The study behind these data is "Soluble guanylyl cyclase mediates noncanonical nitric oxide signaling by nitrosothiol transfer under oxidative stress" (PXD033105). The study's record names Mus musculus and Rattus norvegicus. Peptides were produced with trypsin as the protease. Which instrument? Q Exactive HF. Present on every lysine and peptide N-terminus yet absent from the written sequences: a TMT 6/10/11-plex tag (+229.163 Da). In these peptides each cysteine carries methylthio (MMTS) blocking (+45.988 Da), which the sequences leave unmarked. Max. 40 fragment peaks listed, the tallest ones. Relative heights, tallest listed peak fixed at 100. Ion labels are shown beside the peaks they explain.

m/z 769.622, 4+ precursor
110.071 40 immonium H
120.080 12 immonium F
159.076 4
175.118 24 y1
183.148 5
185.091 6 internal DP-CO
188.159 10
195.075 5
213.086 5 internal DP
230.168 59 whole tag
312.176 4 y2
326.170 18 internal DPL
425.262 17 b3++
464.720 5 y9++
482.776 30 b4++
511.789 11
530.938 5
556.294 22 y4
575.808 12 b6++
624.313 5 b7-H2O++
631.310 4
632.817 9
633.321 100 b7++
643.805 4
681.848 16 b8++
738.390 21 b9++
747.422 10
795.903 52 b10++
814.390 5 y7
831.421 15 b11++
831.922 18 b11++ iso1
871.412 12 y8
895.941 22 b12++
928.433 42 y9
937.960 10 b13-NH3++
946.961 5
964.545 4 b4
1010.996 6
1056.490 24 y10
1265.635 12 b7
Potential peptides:
1. KFDDGEDPLDAETQQGGGSNPFHR (99%)
Elemental formula: C126[13C]8H201N35[15N]2O46
Calculated monoisotopic mass: 3074.4736 Da
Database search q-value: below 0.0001
Species: Rattus norvegicus
Neutral mass: 3074.459 Da